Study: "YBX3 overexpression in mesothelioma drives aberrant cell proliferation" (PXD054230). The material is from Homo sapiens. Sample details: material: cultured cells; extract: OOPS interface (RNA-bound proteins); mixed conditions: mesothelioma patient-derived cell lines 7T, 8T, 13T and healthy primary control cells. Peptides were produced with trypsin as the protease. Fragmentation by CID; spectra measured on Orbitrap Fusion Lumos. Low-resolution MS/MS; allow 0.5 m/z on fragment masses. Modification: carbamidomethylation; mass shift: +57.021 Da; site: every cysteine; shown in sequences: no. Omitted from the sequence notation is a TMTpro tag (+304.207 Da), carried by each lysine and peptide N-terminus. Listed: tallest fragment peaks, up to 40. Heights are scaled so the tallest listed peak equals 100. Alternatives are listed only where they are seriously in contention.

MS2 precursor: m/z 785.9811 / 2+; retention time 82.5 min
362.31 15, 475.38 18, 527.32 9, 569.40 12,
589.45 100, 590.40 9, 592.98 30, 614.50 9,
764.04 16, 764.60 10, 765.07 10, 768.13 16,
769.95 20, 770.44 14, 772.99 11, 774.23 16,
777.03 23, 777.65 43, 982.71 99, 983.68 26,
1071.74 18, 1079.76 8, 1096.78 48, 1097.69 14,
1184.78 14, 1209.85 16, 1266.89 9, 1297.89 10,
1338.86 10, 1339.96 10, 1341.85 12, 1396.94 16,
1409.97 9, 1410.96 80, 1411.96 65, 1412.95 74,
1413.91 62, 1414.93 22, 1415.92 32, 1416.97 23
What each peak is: 614.50 y5, 982.71 y9, 1096.78 y10 +N, 1209.85 y11 +L, 362.31 b1 +G, 475.38 b2 +L, 589.45 b3 +N, 1071.74 b8, 1184.78 b9 +I, 1297.89 b10 +L, 1396.94 b11 +V, 1079.76 y10-NH3, 777.03 parent-H2O++, 590.40 b3 isotope, 983.68 y9 isotope, 1097.69 y10 isotope
ID: GLNPGTLNILVR
Match confidence: almost certain
Mods: only the fixed ones; Backbone bonds with an ion: 8 of 11; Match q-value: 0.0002; Protein: Receptor-type tyrosine-protein phosphatase kappa (PTPRK, Q15262); Species: Homo sapiens; Neutral mass: 1569.948 Da; Stretches of unproven order: P4-L7